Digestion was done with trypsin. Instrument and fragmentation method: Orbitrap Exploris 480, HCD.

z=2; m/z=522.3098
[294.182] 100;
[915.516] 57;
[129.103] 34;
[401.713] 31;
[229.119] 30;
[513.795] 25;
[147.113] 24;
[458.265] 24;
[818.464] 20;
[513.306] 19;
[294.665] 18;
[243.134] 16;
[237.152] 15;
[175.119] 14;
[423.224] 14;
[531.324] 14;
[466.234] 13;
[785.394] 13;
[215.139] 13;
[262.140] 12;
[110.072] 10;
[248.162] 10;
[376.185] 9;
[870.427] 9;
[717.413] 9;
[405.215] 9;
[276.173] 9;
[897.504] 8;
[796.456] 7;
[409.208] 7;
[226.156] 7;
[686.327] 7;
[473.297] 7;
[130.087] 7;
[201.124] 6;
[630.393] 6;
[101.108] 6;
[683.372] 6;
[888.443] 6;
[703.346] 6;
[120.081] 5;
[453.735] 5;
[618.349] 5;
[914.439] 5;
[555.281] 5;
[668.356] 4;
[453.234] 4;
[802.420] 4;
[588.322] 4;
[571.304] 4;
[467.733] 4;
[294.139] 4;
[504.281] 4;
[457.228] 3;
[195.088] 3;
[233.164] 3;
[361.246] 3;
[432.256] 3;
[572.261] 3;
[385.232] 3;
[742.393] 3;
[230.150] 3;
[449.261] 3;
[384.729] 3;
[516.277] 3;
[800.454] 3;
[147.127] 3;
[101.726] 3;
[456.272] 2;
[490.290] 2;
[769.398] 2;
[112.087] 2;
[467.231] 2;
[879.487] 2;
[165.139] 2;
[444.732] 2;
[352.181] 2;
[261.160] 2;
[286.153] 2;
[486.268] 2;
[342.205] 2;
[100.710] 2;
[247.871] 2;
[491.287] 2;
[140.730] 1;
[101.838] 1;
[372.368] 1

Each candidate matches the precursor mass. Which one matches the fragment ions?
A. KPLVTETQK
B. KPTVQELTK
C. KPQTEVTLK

Pick B, KPTVQELTK. How many b and y ions does each candidate match? 8 for A, 14 for B and 9 for C.

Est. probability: 0.99
Peaks accounted for: y(1) 147.113, y(2) 248.162, y(3) 361.246, y(4) 490.290, y(5) 618.349, y(6) 717.413, y(7) 818.464, y(8) 915.516, y(8)^2 458.265, b(2) 226.156, b(6) 683.372, b(7) 796.456, b(8) 897.504, b(8)^2 449.261, y(1)-H2O 129.103, y(1)-NH3 130.087, y(2)-H2O 230.150, y(7)-H2O 800.454, b(8)-H2O 879.487, a(1) 101.108, precursor-H2O^2 513.306, precursor-NH3^2 513.795, internal PTVQE 555.281